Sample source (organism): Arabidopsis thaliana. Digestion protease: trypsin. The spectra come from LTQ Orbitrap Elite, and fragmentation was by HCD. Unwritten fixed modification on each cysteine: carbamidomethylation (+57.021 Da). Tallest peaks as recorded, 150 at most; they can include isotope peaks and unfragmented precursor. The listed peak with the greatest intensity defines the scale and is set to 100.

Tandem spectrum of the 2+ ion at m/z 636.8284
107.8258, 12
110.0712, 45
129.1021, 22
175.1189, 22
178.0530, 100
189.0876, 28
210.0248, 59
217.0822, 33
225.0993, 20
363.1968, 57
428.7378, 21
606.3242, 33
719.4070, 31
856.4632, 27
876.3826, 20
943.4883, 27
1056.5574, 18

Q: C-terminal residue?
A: R = arginine.

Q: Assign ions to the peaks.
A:
m/z 110.07: H immonium
m/z 175.12: y1
m/z 189.09: a2
m/z 217.08: b2
m/z 225.10: int. SH
m/z 363.20: y3
m/z 428.74: y7(2+)
m/z 606.32: y5
m/z 719.41: y6
m/z 856.46: y7
m/z 943.49: y8

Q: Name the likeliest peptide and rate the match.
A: {"TDLSHLKDTSR": 0.99}